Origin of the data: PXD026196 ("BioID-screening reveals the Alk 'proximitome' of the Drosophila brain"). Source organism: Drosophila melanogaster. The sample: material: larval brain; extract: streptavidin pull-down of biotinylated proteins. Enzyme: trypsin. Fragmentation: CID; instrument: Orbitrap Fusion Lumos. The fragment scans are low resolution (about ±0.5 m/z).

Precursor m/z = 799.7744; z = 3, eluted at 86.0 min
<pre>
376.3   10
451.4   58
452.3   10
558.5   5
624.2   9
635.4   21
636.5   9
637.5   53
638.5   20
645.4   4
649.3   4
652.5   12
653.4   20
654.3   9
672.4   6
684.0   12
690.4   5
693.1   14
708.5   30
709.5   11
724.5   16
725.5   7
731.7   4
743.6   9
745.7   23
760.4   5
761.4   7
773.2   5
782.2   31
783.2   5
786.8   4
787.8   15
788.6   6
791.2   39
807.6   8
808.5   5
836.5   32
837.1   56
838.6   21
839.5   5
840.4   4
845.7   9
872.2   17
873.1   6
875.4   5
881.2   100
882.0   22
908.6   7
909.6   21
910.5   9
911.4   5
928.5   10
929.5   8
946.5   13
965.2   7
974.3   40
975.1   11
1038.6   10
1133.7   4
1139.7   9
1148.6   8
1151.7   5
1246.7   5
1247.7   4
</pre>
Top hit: [+304.2071]-APATDGSGTALGWTVAWK[+304.2071], 99%
Formula: C97[13C]14H171N23[15N]4O31 | Precursor error: +1.2 ppm | Intensity explained: 58% | Source protein: Streptavidin (P22629)
Fragment matches:
376.3 → b1
451.4 → y1
452.3 → y1 M+1
558.5 → b10-H2O++
624.2 → b11++
637.5 → y2
638.5 → y2 M+1
645.4 → b4
652.5 → b12++
690.4 → y3-H2O
708.5 → y3
709.5 → y3 M+1
745.7 → b13++
760.4 → b5
782.2 → y12-H2O++
791.2 → y12++
807.6 → y4
808.5 → y4 M+1
836.5 → b15-H2O++
845.7 → b15++
872.2 → b16-H2O++
881.2 → b16++
908.6 → y5
965.2 → b17-H2O++
974.3 → b17++
1151.7 → y7
1246.7 → b11